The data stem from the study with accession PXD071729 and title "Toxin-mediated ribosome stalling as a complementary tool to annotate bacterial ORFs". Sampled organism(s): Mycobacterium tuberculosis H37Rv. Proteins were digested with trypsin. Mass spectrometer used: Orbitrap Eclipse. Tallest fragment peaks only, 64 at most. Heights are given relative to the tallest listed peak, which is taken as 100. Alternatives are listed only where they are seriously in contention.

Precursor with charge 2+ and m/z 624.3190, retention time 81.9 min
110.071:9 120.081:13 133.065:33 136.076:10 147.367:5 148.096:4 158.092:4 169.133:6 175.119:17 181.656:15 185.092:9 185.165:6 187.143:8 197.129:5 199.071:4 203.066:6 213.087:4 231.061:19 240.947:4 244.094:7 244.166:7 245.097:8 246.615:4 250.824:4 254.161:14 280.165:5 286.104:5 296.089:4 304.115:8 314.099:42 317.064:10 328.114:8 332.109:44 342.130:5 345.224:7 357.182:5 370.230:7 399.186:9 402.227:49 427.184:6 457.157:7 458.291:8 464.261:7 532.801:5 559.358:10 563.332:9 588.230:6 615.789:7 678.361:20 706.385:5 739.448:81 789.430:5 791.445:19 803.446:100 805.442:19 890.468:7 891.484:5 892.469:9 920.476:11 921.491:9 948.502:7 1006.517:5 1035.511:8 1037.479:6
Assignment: DDTLPM[+15.9949]LTGIR
Confidence: 99%
Competing matches: n/a
PTMs: oxidation on M6
Calculated mass: 1246.6227 Da
Precursor mass error: +0.6 ppm
Bonds covered: 7 of 10
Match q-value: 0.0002
Ion assignments: 158.092 y1-NH3+, 175.119 y1+, 203.066 a2+, 231.061 b2+, 304.115 a3+, 314.099 b3-H2O+, 332.109 b3+, 345.224 y3+, 370.230 y7-CH4SO++, 402.227 y7++, 427.184 b4-H2O+, 559.358 y5+, 706.385 y6+, 739.448 y7-CH4SO+, 803.446 y7+